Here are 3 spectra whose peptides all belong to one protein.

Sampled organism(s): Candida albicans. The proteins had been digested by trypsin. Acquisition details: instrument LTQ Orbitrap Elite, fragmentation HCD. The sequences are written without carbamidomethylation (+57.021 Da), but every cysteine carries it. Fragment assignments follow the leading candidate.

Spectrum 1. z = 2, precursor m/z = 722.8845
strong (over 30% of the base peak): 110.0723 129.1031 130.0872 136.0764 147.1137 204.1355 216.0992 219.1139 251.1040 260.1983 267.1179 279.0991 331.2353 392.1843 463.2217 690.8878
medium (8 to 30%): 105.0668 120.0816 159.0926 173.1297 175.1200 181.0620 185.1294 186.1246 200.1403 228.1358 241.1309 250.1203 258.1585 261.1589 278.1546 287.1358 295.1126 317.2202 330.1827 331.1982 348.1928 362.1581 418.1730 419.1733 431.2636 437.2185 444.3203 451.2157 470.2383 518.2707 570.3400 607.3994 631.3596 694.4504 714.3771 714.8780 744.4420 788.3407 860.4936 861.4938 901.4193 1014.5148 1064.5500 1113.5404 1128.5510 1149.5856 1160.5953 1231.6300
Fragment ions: y1-H2O (129.1031) | y1 (147.1137) | y2 (204.1355) | precursor-CH4SO²⁺ (690.8878) | y1-NH3 (130.0872) | y3 (317.2202) | b4 (470.2383) | y4 (431.2636) | b7 (788.3407) | b10 (1128.5510) | b8 (901.4193) | b2-NH3 (241.1309) | y2-H2O (186.1246) | b8²⁺ (451.2157) | b10-CH4SO (1064.5500) | b9 (1014.5148) | precursor-NH3²⁺ M+1 (714.8780) | b2 (258.1585) | precursor-NH3²⁺ (714.3771)
Top hit: TRPDGM[+15.9949]NIINIGK
Chance of being right: 99%

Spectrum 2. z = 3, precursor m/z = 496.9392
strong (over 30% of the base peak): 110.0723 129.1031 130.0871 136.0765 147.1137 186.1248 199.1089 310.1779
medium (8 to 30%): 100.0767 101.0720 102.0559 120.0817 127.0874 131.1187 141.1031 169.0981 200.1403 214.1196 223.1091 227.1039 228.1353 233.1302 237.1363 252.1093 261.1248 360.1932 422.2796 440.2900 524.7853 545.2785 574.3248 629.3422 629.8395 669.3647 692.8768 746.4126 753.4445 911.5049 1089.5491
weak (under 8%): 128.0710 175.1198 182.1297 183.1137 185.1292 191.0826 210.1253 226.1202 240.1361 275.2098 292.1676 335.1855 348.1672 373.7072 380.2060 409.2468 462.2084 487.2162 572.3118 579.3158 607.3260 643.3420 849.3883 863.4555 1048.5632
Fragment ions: y1-H2O (129.1031) | a2 (186.1248) | y1 (147.1137) | Imm-H (110.0723) | Imm-Y (136.0765) | y2 (310.1779) | y1-NH3 (130.0871) | y5 (669.3647) | y10-NH3²⁺ (629.8395) | y8²⁺ (524.7853) | Imm-Q (101.0720) | int(PY) (261.1248) | int(PYV) (360.1932) | b2 (214.1196) | int(PY-CO) (233.1302) | y7 (911.5049) | int(HN) (252.1093) | y9²⁺ (574.3248) | int(VH) (237.1363) | int(VQ) (228.1353) | int(VQ-CO) (200.1403) | y3 (409.2468) | y2-H2O (292.1676) | y5²⁺ (335.1855) | y8 (1048.5632) | y4 (572.3118) | int(HNK) (380.2060)
Top hit: NVQVHNKPYVYK
Chance of being right: 99%

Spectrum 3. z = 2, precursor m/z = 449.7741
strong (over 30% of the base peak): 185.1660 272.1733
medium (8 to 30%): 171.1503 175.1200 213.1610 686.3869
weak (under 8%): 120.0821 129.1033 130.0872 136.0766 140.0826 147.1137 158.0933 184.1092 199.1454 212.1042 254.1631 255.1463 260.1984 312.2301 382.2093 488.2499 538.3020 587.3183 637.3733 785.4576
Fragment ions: y2 (272.1733) | a2 (185.1660) | b2 (213.1610) | y6 (686.3869) | y1 (175.1200) | int(VV-CO) (171.1503) | y5 (587.3183) | y2-NH3 (255.1463) | int(VV) (199.1454) | b3 (312.2301) | y4 (488.2499) | y7 (785.4576) | y2-H2O (254.1631) | y1-NH3 (158.0933)
Top hit: LVVVTDPR
Chance of being right: 99%

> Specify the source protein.
Small ribosomal subunit protein uS2 (RPS0, O42817).

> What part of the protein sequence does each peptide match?
NVQVHNKPYVYK (28-39), TRPDGMNIINIGK (40-52), LVVVTDPR (120-127).

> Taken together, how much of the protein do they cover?
33 of the 261 residues, or 13%.